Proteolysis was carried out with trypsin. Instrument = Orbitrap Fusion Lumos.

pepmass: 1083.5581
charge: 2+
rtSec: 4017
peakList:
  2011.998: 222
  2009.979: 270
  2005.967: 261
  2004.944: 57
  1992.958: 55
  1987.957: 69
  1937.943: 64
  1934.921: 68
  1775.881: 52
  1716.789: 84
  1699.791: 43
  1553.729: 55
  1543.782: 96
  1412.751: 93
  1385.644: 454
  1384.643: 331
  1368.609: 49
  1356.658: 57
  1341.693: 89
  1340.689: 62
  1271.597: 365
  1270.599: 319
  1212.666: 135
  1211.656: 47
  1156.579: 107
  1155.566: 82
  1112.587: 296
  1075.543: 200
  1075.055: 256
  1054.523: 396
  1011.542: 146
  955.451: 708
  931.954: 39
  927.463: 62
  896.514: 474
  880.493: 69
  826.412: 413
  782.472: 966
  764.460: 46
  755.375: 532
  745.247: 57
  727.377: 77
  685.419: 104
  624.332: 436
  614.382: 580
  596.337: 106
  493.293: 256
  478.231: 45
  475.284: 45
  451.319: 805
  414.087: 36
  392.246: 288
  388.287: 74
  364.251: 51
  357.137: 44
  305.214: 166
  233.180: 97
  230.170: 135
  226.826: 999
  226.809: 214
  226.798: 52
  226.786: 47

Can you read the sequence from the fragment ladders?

Precursor m/z 1083.5581 at 2+ works out to 2165.102 Da neutral mass.

y series, read from the C-terminus, starting from water plus a proton (19.018):
y1 451.319: +432.301 = K(+304.21)
y2 614.382: +163.063 = Y
y3 685.419: +71.037 = A
y4 782.472: +97.053 = P
y5 896.514: +114.042 = N
y6 1011.542: +115.028 = D
y7 1112.587: +101.045 = T
y8 1211.656: +99.069 = V
y9 1340.689: +129.033 = E
How far from the last y ion to MH+? 825.42 = an unresolved gap

b ions in order from the N-terminus, measured from a proton (1.007):
b1 392.246: +391.239 = S with the terminal +304.21
b2 493.293: +101.047 = T
b3 624.332: +131.039 = M
b4 755.375: +131.043 = M
b5 826.412: +71.037 = A
b6 955.451: +129.039 = E
b7 1054.523: +99.072 = V
b8 1155.566: +101.043 = T
b9 1270.599: +115.033 = D
b10 1384.643: +114.044 = N

The peptide matched here is [TMTpro]-STMMAEVTDNPAYK[TMTpro]; its mass is calculated as 2165.099 Da.

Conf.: 0.99
Fragment assignments: y1+ = 451.319, y2+ = 614.382, y3+ = 685.419, y4+ = 782.472, y5+ = 896.514, y6+ = 1011.542, y7+ = 1112.587, y8+ = 1211.656, y9+ = 1340.689, b1+ = 392.246, b2+ = 493.293, b3+ = 624.332, b4+ = 755.375, b5+ = 826.412, b6+ = 955.451, b7+ = 1054.523, b8+ = 1155.566, b9+ = 1270.599, b10+ = 1384.643, y4-H2O+ = 764.460, b2-H2O+ = 475.284, a1+ = 364.251, a3+ = 596.337, a4+ = 727.377, a6+ = 927.463, cleaved tag = 305.214, b8+ isotope = 1156.579, b9+ isotope = 1271.597, y9+ isotope = 1341.693, b10+ isotope = 1385.644